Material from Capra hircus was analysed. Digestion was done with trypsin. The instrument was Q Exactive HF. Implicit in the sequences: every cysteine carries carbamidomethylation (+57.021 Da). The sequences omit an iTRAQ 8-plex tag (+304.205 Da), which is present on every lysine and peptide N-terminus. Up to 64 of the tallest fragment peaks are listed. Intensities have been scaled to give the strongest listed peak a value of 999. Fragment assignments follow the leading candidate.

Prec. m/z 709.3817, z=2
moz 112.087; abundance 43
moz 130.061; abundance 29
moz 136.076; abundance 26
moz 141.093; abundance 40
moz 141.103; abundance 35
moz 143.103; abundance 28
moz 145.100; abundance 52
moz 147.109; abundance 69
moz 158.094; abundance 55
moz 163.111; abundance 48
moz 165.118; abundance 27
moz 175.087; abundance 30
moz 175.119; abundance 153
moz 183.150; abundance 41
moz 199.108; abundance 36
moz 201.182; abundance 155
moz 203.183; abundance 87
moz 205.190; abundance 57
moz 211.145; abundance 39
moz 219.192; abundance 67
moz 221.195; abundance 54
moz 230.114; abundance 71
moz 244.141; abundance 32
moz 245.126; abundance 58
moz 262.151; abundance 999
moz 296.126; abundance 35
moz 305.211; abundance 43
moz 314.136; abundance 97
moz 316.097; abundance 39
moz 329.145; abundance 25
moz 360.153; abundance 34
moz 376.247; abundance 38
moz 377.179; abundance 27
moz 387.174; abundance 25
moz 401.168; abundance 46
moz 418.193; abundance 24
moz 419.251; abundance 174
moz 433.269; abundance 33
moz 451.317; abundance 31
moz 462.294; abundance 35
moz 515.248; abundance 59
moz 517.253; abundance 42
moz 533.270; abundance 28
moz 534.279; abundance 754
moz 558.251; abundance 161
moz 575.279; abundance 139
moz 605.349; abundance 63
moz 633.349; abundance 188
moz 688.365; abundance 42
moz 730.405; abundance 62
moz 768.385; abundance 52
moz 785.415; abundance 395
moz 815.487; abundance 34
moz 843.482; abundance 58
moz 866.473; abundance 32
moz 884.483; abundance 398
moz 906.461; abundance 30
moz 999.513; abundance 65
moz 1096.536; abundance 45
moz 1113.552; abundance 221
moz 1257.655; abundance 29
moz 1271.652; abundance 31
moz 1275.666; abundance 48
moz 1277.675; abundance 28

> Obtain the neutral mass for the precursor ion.
Result 1416.749 Da; calc: (m/z − 1.00728) × 2.

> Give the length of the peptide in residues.
10 residues.

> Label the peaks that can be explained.
262.151: y2, 534.279: b2, 884.483: y8, 785.415: y7, 633.349: b3, 419.251: b1, 558.251: y5-NH3, 175.119: y1, 575.279: y5, 314.136: internal-PTD, 999.513: y9, 605.349: a3, 730.405: b4, 245.126: y2-NH3, 843.482: b5, 158.094: y1-NH3, 768.385: y7-NH3, 401.168: internal-PTDS, 305.211: tag ion, 112.087: Imm-R-NH3, 517.253: b2-NH3, 688.365: y6, 183.150: internal-PL-CO, 211.145: internal-PL, 199.108: internal-PT, 296.126: internal-PTD-H2O, 360.153: y3-NH3, 815.487: a5, 244.141: y2-H2O, 866.473: y8-H2O, 377.179: y3

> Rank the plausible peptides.
  NDVPLPTDSR: high

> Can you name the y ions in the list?
y1, y2, y3, y5, y6, y7, y8 and y9.

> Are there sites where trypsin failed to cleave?
It has none.